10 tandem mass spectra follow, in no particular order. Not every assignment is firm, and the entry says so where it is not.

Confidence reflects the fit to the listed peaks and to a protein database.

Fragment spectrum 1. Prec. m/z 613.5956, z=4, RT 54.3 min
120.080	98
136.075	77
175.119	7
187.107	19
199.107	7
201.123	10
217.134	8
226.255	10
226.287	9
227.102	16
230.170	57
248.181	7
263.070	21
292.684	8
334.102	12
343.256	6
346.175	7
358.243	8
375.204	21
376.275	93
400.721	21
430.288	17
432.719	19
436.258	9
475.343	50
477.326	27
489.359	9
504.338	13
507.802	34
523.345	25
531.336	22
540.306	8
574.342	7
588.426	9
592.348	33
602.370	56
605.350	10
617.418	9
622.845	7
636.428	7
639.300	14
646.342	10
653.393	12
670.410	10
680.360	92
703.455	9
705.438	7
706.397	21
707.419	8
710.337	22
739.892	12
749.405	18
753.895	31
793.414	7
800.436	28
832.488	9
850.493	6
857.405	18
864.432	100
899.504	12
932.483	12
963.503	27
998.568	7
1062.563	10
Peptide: (tmt)-QK(tmt)PSN(deam)TEDFIEDIVK(tmt) (prob. 0.90)
Formula: C101[13C]12H182N21[15N]3O35
Explained intensity: 36%
Backbone bonds with an ion: 10 of 14
Fragment annotation: 120.080 is imm(F), 230.170 is whole tag, 358.243 is b2^2, 376.275 is y1, 475.343 is y2, 507.802 is b5^2, 588.426 is y3, 622.845 is b7^2, 680.360 is b8^2, 703.455 is y4, 753.895 is b9^2, 832.488 is y5

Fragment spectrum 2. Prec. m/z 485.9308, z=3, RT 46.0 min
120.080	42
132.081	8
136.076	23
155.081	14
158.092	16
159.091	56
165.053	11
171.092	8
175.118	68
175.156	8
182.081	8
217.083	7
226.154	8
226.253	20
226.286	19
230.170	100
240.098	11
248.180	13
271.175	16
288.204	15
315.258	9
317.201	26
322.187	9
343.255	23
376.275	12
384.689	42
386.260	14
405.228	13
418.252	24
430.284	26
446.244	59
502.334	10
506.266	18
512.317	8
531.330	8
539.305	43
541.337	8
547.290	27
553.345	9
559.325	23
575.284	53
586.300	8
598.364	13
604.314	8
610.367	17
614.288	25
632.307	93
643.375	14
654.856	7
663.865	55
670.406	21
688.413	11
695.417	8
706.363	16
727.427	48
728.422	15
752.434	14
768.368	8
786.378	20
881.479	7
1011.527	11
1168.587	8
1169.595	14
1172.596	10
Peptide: (tmt)-SEEGPGWT(-h2o)ILR (prob. 0.35)
Fragment annotation: 155.081 is internal-GP, 158.092 is y1-NH3, 159.091 is imm(W), 175.118 is y1, 230.170 is whole tag, 271.175 is y2-NH3, 288.204 is y2, 317.201 is b1, 418.252 is a2, 446.244 is b2, 547.290 is a3, 575.284 is b3, 604.314 is a4, 614.288 is b4-H2O, 632.307 is b4, 670.406 is y5, 727.427 is y6, 768.368 is b6-H2O, 786.378 is b6, 1168.587 is b9

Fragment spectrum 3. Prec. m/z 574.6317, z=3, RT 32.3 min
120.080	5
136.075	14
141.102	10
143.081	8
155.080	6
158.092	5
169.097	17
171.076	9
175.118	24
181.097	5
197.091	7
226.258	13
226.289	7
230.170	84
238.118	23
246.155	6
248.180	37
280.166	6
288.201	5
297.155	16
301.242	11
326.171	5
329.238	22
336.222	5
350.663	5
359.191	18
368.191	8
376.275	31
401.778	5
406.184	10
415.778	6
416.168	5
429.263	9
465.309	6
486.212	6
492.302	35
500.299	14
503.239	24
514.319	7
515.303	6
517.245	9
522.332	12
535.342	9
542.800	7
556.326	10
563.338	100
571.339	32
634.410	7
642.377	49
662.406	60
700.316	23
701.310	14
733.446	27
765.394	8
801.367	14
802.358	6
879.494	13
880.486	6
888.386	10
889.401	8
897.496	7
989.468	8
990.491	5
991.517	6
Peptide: (tmt)-VYAVATSTNT(-h2o)PC(cam)AR (prob. 0.70); or (tmt)-VYAVATST(-h2o)NTPC(cam)AR (prob. 0.15)
The site of the modification is ambiguous.
Fragment annotation, taking the likeliest candidate: 136.075 is imm(Y), 158.092 is y1-NH3, 175.118 is y1, 181.097 is internal-T(-h2o)P, 230.170 is whole tag, 246.155 is y2, 301.242 is a1, 329.238 is b1, 350.663 is y6^2, 359.191 is internal-VATS, 406.184 is y3, 486.212 is y4-NH3, 492.302 is b2, 503.239 is y4, 535.342 is a3, 563.338 is b3, 634.410 is a4, 662.406 is b4, 700.316 is y6, 733.446 is b5, 801.367 is y7

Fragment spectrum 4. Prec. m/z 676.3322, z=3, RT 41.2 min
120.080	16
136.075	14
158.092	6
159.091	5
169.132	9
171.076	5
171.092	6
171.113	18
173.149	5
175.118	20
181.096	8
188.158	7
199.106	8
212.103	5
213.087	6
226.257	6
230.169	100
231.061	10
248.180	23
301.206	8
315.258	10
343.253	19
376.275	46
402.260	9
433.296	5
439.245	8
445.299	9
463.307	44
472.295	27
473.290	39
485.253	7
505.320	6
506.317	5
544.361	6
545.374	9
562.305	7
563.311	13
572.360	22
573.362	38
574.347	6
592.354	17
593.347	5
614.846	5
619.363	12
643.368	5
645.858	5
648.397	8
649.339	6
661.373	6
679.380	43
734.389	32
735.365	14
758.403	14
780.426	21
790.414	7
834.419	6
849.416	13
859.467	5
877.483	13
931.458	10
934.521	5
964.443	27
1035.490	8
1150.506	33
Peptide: (tmt)-IEFDN(deam)DADPTSESK(tmt) (prob. 0.98)
Formula: C81[13C]8H137N17[15N]2O34
Explained intensity: 59%
Backbone bonds with an ion: 12 of 13
Fragment annotation: 120.080 is imm(F), 171.113 is internal-PT-CO, 181.096 is internal-PT-H2O, 199.106 is internal-PT, 213.087 is internal-DP, 230.169 is whole tag, 231.061 is internal-DN(deam), 315.258 is a1, 343.253 is b1, 376.275 is y1, 439.245 is y6^2, 445.299 is y2-H2O, 463.307 is y2, 472.295 is b2, 592.354 is y3, 619.363 is b3, 661.373 is y4-H2O, 679.380 is y4, 734.389 is b4, 780.426 is y5, 849.416 is b5, 859.467 is y6-H2O, 877.483 is y6, 964.443 is b6, 1150.506 is b8

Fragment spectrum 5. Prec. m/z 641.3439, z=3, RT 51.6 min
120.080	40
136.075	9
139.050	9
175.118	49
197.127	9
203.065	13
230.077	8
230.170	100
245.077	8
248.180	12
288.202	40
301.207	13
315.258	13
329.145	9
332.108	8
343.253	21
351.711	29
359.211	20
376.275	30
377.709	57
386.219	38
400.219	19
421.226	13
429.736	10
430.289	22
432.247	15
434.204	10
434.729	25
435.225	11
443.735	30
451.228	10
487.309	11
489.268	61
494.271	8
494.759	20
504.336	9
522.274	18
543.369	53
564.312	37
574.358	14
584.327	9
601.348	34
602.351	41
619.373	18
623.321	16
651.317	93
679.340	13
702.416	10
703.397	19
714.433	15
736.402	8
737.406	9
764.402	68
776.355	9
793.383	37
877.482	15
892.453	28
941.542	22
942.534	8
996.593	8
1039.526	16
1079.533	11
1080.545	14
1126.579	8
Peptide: (tmt)-EYELLSDELN(-nh3)QK(tmt) (prob. 0.70)
Fragment annotation: 136.075 is imm(Y), 230.170 is whole tag, 332.108 is internal-SDE, 359.211 is b1, 376.275 is y1, 487.309 is y2-NH3, 504.336 is y2, 522.274 is b2, 584.327 is y3-NH3, 601.348 is y3, 623.321 is a3, 651.317 is b3, 714.433 is y4, 736.402 is a4, 764.402 is b4, 877.482 is b5, 1079.533 is b7, 1080.545 is b7 M+1

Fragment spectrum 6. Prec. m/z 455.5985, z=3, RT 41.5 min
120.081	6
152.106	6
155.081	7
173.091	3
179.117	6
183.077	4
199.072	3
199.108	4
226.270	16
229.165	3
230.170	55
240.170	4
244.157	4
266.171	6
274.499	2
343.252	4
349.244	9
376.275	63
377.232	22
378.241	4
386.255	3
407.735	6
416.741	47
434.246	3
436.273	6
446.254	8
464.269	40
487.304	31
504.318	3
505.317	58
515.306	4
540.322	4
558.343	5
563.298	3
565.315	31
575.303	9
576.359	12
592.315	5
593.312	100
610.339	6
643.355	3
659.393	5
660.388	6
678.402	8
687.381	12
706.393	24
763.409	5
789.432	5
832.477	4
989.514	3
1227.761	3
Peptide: (tmt)-FSELT(-h2o)AEK(tmt) (prob. 0.90)
Formula: C57[13C]8H103N11[15N]2O18
Explained intensity: 71%
Backbone bonds with an ion: 6 of 7
Fragment annotation: 120.081 is imm(F), 155.081 is internal-T(-h2o)A, 230.170 is whole tag, 244.157 is y2-H2O^2, 349.244 is a1, 376.275 is y1, 436.273 is a2, 446.254 is b2-H2O, 464.269 is b2, 487.304 is y2-H2O, 505.317 is y2, 558.343 is y3-H2O, 565.315 is a3, 575.303 is b3-H2O, 576.359 is y3, 593.312 is b3, 659.393 is y4, 678.402 is a4, 706.393 is b4, 789.432 is b5, 989.514 is b7

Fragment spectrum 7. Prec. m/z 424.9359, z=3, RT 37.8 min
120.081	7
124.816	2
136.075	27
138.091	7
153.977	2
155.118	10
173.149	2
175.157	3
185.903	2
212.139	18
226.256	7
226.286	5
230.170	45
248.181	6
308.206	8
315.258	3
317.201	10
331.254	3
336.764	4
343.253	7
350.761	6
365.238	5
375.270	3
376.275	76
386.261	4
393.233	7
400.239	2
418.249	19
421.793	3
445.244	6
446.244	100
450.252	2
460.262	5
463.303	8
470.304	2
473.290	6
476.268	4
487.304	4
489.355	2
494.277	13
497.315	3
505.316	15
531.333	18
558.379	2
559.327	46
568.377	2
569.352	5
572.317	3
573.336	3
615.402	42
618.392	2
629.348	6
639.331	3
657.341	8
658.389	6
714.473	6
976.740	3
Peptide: (tmt)-SEIVGS(-h2o)IK(tmt) (prob. 0.90)
Formula: C52[13C]8H103N11[15N]2O16
Explained intensity: 61%
Backbone bonds with an ion: 7 of 7
Fragment annotation: 230.170 is whole tag, 308.206 is y4^2, 317.201 is b1, 376.275 is y1, 418.249 is a2, 446.244 is b2, 489.355 is y2, 531.333 is a3, 558.379 is y3, 559.327 is b3, 615.402 is y4, 658.389 is b4, 714.473 is y5

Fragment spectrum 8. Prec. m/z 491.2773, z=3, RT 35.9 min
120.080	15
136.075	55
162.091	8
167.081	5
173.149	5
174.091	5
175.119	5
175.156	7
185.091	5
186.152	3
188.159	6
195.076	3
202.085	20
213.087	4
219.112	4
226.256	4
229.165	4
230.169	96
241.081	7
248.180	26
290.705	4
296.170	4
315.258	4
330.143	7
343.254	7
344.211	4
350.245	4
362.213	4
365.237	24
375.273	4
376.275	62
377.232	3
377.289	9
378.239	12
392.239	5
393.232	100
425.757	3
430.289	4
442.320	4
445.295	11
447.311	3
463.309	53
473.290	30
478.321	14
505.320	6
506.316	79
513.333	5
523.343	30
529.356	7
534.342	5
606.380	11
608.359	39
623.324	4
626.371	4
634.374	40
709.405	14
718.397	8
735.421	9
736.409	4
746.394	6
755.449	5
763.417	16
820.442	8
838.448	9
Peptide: unknown

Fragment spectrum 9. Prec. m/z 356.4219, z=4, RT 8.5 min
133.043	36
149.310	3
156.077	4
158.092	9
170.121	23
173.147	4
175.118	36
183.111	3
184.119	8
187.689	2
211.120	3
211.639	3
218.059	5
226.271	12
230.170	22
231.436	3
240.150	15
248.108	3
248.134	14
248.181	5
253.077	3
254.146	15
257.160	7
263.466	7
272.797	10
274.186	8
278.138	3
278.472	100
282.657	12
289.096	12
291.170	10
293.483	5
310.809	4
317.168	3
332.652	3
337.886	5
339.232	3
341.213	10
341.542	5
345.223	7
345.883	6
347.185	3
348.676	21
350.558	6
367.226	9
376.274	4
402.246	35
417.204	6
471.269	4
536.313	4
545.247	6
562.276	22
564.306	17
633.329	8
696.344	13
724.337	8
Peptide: (tmt)-HT(-h2o)GGC(cam)HC(cam)GAVR (prob. 0.90)
Formula: C54[13C]4H92N21[15N]O16S2
Explained intensity: 47%
Backbone bonds with an ion: 9 of 10
Fragment annotation: 133.043 is imm(C(cam)), 158.092 is y1-NH3, 175.118 is y1, 184.119 is b1^2, 230.170 is whole tag, 254.146 is b3^2, 257.160 is y2-NH3, 274.186 is y2, 282.657 is b4^2, 289.096 is internal-C(cam)GA, 339.232 is a1, 345.223 is y3, 367.226 is b1, 402.246 is y4, 536.313 is a4, 545.247 is y5-NH3, 562.276 is y5, 564.306 is b4, 696.344 is a5, 724.337 is b5

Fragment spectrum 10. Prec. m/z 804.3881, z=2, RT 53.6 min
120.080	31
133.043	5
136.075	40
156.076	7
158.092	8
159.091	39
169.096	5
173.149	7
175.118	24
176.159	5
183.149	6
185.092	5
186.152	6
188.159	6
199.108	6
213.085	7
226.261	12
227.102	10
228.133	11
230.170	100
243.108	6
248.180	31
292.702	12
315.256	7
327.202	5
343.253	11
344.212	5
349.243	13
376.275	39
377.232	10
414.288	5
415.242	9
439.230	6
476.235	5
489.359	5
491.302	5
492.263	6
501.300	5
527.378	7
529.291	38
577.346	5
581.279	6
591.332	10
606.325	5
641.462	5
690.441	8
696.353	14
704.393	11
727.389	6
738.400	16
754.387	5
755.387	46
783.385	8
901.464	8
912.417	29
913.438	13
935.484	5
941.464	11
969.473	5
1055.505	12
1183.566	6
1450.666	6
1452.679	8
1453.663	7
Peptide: (tmt)-FFGN(deam)SWAETYR (prob. 0.80)
Fragment annotation: 120.080 is imm(F), 136.075 is imm(Y), 158.092 is y1-NH3, 159.091 is imm(W), 175.118 is y1, 230.170 is whole tag, 349.243 is a1, 439.230 is y3, 696.353 is b4, 755.387 is a5, 783.385 is b5, 912.417 is y7, 941.464 is a6, 969.473 is b6

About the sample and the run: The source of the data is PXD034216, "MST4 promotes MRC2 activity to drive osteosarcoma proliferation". The sample comes from Homo sapiens. Experimental condition: strain: SaOS-2; material: osteosarcoma cells; tmt mix: MST4 overexpression and empty vector control, three replicates each. The enzyme used for digestion was trypsin. MS instrument: Orbitrap Fusion | fragmentation: HCD.